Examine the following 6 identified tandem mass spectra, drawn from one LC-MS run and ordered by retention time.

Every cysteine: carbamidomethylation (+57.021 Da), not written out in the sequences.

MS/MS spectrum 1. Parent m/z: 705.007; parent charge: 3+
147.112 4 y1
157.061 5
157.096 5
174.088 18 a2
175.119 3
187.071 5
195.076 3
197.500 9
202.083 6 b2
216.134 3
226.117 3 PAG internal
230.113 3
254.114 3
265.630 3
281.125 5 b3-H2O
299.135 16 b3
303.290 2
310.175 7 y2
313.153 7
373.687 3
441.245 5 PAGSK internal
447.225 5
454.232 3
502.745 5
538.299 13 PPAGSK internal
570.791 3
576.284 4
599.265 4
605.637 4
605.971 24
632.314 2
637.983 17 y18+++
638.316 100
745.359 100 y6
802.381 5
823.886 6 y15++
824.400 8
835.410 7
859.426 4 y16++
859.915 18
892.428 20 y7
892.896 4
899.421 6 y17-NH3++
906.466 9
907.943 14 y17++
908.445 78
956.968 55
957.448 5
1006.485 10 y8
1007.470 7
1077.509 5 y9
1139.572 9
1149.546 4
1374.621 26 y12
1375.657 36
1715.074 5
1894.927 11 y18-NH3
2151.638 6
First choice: NSPPAGSKPEAANFPNSHYK, probability 99%
Modifications: none
Theoretical neutral mass: 2112.0025 Da
Bond coverage: 11 of 19

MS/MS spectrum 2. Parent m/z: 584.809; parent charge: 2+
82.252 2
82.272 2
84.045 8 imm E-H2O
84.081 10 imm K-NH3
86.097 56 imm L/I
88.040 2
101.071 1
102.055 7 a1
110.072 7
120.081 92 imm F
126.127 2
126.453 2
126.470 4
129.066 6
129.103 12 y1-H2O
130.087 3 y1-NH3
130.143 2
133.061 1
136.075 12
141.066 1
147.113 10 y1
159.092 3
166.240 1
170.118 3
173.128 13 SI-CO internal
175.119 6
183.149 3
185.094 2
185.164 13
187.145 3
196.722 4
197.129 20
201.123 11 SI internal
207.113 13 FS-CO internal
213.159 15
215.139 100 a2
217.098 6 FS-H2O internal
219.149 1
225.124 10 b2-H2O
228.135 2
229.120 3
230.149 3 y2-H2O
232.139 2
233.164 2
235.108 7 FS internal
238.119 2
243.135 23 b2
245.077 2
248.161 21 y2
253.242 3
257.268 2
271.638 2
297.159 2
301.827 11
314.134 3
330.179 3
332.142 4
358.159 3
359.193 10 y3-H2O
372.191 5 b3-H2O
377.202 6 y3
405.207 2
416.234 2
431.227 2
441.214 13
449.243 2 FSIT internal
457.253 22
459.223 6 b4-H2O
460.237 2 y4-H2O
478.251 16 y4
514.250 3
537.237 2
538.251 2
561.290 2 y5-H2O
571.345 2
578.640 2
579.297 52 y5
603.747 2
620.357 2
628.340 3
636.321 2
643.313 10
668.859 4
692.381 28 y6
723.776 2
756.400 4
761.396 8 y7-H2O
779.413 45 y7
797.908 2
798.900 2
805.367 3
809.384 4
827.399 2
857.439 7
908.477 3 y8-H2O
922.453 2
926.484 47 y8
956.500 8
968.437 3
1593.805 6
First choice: EIFSITTETK, probability 99%
Modifications: none
Theoretical neutral mass: 1167.6023 Da
Bond coverage: 8 of 9

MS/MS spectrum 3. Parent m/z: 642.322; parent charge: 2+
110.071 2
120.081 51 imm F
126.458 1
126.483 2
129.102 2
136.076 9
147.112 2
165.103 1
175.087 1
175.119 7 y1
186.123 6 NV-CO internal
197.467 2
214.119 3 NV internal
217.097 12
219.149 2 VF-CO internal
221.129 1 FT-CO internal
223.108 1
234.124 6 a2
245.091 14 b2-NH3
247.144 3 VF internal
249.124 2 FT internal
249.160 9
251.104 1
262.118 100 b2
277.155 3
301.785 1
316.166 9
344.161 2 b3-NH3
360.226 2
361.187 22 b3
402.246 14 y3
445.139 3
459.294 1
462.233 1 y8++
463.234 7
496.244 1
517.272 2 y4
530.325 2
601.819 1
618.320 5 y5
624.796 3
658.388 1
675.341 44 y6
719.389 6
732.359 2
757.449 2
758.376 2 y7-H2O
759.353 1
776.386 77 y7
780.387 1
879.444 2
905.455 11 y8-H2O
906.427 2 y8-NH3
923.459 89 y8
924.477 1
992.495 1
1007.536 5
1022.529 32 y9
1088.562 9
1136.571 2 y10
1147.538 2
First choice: FNVFTGTDQVR, probability 99%
Modifications: none
Theoretical neutral mass: 1282.6306 Da
Bond coverage: 9 of 10

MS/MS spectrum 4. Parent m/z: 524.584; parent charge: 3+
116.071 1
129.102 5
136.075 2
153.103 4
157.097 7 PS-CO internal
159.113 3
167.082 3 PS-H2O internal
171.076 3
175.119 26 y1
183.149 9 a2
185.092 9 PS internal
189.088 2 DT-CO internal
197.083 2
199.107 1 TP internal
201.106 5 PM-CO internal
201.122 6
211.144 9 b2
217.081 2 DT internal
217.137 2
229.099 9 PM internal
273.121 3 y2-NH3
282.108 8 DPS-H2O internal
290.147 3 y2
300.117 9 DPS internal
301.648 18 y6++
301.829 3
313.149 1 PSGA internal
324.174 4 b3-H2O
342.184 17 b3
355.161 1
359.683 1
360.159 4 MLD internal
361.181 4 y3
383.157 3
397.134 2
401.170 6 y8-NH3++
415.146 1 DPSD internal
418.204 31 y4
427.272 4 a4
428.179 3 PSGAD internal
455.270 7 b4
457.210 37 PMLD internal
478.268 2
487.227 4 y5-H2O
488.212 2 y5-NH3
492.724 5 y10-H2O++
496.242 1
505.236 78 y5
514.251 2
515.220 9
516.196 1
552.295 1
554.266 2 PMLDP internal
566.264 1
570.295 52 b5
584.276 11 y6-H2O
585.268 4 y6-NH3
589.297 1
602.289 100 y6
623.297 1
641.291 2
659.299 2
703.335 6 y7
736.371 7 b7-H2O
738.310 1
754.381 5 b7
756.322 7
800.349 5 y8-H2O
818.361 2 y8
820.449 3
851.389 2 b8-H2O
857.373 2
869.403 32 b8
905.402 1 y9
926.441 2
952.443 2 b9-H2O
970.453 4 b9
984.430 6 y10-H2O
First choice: LPMLDPSDTPSGADR, probability 95%
Modifications: none
Theoretical neutral mass: 1570.7297 Da
Bond coverage: 13 of 14

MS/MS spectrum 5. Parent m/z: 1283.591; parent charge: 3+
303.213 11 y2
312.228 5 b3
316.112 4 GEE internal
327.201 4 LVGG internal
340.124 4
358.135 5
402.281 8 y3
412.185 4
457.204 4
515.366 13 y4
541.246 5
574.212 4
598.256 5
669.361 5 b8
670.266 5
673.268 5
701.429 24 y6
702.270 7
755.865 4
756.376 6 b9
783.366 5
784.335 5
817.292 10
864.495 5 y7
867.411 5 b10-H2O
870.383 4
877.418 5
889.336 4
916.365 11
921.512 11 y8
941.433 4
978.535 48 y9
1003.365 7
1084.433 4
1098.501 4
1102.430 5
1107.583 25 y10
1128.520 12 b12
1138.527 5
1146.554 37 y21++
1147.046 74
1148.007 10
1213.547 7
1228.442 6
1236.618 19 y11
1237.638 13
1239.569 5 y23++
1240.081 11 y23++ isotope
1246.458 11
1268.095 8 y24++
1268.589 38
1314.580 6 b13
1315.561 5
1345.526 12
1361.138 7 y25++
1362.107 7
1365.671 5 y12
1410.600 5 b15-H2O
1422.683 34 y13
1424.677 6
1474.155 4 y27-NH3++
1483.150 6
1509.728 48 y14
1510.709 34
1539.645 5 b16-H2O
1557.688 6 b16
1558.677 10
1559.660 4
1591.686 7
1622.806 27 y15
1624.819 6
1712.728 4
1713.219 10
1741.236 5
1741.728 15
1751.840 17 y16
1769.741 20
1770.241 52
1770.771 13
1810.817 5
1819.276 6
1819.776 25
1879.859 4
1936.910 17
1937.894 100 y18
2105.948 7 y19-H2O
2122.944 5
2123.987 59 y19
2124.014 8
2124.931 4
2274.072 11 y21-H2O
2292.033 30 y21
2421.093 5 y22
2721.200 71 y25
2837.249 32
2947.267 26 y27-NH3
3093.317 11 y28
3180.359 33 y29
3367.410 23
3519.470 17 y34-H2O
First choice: VLVGGGGESEQDWGGEPAWGEELSGEEEGGYGELVKR, probability 99%
Modifications: none
Theoretical neutral mass: 3847.7449 Da
Bond coverage: 24 of 36

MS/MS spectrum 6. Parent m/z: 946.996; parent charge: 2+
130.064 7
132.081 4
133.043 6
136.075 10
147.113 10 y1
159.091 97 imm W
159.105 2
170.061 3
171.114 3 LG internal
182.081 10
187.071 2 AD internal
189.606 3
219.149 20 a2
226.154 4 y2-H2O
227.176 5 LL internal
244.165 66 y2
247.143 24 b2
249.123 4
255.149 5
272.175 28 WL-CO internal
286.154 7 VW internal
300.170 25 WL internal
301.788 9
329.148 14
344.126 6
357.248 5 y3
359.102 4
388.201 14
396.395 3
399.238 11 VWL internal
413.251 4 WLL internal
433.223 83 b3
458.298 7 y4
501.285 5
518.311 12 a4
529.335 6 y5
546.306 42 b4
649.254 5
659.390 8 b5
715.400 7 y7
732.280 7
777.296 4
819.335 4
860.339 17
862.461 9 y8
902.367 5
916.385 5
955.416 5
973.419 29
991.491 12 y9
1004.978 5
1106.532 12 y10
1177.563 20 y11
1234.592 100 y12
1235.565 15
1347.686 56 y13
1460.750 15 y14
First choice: FVWLLGADEFGEATIPK, probability 99%
Modifications: none
Theoretical neutral mass: 1891.9720 Da
Bond coverage: 14 of 16

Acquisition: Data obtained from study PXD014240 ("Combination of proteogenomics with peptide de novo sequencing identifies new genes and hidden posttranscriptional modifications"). Sample: Sordaria macrospora. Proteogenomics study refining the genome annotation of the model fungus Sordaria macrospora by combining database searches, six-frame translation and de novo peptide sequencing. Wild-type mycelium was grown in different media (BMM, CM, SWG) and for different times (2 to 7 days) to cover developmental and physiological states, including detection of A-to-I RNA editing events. Conditions of this sample: strain: R19027 (wild type); genotype: wild type; genome: PRJNA391581; material: mycelium; time: 7 days; medium: BMM liquid medium; method: trypsin digestion, pH 8. The digest was prepared with trypsin.